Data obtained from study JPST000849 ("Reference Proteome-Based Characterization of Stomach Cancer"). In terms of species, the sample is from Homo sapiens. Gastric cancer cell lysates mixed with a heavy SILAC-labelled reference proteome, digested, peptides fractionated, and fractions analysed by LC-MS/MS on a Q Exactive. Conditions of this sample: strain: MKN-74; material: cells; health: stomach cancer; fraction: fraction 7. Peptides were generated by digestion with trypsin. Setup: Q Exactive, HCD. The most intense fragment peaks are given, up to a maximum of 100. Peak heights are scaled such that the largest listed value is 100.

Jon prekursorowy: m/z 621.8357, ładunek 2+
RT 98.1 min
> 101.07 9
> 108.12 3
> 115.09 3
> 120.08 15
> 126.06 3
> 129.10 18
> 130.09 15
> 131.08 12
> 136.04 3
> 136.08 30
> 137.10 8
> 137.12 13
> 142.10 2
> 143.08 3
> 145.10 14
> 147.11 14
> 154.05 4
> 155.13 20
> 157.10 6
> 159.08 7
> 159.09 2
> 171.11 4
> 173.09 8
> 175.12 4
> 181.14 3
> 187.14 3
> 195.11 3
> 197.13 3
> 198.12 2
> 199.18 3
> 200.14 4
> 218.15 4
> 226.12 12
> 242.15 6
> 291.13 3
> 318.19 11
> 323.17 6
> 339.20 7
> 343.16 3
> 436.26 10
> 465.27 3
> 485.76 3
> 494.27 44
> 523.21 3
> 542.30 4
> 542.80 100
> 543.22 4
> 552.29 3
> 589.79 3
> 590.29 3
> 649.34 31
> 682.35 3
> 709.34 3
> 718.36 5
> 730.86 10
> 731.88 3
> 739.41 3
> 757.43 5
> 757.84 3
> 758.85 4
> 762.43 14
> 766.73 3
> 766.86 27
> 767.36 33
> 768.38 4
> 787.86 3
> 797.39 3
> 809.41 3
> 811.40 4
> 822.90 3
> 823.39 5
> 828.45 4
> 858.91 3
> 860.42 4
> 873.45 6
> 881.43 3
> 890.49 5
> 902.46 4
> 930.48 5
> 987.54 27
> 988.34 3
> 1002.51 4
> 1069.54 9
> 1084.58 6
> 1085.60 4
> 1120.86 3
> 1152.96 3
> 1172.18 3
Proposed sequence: SAPPQLPSFYK(+8.01) (very high, 99%)
Mods: a heavy SILAC label on K11 | Calculated mass: 1241.6536 Da | Precursor error: +2.6 ppm | Matched intensity: 55% | Bond coverage: 9 of 10 | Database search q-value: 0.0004 | Source protein: ATP-dependent RNA helicase DDX42 (DDX42, Q86XP3) | Protein positions: 51-61 | Protein's organism: Homo sapiens | Precursor neutral mass: 1241.657 Da
Fragment ions:
ion	m/z
imm. Q	101.07
imm. F	120.08
a2	131.08
imm. Y	136.08
y1-H2O	137.12
y1	155.13
b2	159.08
int PP	195.11
int PQ-CO	198.12
int PQ	226.12
int QL	242.15
y2	318.19
int PPQ	323.17
int PQL	339.20
int PPQL	436.26
y3	465.27
y8-NH3(2+)	485.76
y8(2+)	494.27
y9(2+)	542.80
y4	552.29
y5	649.34
y6	762.43
y7-NH3	873.45
y7	890.49
y8	987.54
y9	1084.58